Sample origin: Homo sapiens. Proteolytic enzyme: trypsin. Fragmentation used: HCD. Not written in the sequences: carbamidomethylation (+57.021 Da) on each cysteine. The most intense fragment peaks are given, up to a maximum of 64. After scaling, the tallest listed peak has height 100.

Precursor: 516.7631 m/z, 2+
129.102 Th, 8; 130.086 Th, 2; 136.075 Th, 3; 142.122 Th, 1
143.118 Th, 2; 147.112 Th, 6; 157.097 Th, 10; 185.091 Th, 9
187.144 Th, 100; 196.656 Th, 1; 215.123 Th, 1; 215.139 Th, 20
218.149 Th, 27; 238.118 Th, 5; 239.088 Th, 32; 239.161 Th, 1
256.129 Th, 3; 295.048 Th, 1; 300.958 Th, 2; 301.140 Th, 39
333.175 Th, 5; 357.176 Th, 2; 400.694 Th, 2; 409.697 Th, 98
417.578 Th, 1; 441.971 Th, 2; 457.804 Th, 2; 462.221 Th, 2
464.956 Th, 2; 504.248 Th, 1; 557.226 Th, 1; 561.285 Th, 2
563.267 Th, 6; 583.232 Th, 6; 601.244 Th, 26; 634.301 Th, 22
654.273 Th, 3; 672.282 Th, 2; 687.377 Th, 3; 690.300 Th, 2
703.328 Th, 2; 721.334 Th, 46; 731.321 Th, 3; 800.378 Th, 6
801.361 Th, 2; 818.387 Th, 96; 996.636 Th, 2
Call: TLPSATEDAK, probability 99%
Precursor error: -1.8 ppm
Backbone bonds with an ion: 8 of 9
Protein: N-terminal EF-hand calcium-binding protein 2 (NECAB2, Q7Z6G3)
Protein positions: 235-244
Organism: Homo sapiens
Precursor neutral mass: 1031.512 Da
Residues the ladder does not order: T1-L2
Annotation:
- a2, 187.144
- y8^2, 409.697
- y8, 818.387
- y7, 721.334
- y2, 218.149
- internal-PSATED, 601.244
- y6, 634.301
- b2, 215.139
- internal-PS-CO, 157.097
- internal-PS, 185.091
- y1-H2O, 129.102
- y5, 563.267
- y1, 147.112
- y8-H2O, 800.378
- internal-PSA-H2O, 238.118
- y3, 333.175
- internal-PSA, 256.129
- y4, 462.221
- y8-NH3, 801.361
- y7-H2O, 703.328
- y8-H2O^2, 400.694
- internal-PSAT, 357.176
- y1-NH3, 130.086